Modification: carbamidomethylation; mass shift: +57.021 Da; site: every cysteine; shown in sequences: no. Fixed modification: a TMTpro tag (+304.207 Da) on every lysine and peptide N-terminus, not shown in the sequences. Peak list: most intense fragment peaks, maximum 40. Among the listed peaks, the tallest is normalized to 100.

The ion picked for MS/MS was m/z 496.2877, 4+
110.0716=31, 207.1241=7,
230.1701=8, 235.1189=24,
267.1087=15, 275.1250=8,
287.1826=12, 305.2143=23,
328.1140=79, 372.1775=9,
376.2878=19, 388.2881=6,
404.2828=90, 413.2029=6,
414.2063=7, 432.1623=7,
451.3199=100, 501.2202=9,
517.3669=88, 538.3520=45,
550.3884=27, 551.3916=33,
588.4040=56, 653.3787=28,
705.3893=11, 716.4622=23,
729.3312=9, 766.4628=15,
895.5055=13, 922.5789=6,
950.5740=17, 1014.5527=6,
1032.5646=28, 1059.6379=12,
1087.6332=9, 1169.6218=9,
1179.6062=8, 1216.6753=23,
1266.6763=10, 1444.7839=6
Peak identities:
immonium H: 110.0716
internal PH-CO: 207.1241
internal PH: 235.1189
internal HE: 267.1087
internal HH: 275.1250
whole tag: 305.2143
internal PHH: 372.1775
a1: 376.2878
b1: 404.2828
y1: 451.3199
internal PHHE: 501.2202
b2: 517.3669
y2: 538.3520
b3: 588.4040
y3: 653.3787
b4: 716.4622
internal PHHELD: 729.3312
y4: 766.4628
y5: 895.5055
a6: 922.5789
b6: 950.5740
y6-H2O: 1014.5527
y6: 1032.5646
a7: 1059.6379
b7: 1087.6332
y7: 1169.6218
b8: 1216.6753
y8: 1266.6763
b10: 1444.7839
Proposed sequence: VLAQPHHELDSK (99%)
Mods: only the fixed ones
Elemental formula: C76[13C]14H146N20[15N]4O25
Precursor mass error: -1.3 ppm
Bonds covered: 11 of 11
Species: Python bivittatus
Measured neutral mass: 1981.122 Da
Stretches of unproven order: none

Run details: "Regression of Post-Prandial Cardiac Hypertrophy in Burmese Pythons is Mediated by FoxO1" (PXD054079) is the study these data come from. The specimen is from Python bivittatus. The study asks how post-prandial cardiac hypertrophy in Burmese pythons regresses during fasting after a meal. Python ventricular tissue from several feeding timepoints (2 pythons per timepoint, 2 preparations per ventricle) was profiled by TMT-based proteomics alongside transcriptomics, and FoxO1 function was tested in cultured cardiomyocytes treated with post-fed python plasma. Recorded for this sample: material: heart ventricle tissue; mixed: pooled feeding timepoints (TMT multiplex). Cleaved with trypsin. Acquired on Q Exactive HF-X. Fragment peaks have been charge-reduced to 1+ wherever their charge could be determined.